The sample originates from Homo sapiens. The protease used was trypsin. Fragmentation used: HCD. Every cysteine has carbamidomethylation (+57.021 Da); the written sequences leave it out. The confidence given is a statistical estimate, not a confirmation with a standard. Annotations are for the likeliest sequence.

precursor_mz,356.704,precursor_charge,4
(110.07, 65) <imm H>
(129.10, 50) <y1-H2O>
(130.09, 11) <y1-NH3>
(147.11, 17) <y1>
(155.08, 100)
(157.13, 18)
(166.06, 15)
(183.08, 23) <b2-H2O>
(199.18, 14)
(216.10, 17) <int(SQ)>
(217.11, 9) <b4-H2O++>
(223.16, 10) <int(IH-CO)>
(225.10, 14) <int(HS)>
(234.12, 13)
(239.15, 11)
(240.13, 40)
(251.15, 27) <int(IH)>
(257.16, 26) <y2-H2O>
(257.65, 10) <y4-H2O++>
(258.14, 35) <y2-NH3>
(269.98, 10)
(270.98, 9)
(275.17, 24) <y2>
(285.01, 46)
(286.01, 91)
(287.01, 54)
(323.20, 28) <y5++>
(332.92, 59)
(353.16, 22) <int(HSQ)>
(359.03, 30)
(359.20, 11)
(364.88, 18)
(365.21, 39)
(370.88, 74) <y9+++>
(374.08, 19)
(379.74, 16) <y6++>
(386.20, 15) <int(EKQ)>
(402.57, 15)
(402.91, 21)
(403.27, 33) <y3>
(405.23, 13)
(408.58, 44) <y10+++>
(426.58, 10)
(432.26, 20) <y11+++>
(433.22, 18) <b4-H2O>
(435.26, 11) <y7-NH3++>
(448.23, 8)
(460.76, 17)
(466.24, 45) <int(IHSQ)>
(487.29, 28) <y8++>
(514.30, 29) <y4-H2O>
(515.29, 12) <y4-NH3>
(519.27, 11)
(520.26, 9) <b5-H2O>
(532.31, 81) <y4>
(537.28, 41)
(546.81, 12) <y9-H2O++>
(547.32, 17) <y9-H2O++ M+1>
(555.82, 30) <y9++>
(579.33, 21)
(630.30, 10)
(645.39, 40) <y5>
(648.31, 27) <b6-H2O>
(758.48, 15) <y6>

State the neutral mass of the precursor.
It is 1422.787 Da, since (m/z − 1.00728) × 4 gives that value.

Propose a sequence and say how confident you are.
EAIHSQLLEKQK
Chance of being right: 99%

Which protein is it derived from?
Prefoldin subunit 1 (PFDN1, O60925), residues 74 to 85.

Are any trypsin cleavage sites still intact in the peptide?
1 skipped, after K10.

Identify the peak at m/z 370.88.
m/z 370.88 corresponds to y9+++, i.e. the last 9 residues (HSQLLEKQK), charge 3+.

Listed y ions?
y1, y2, y3, y4, y5, y6, y8, y9, y10 and y11.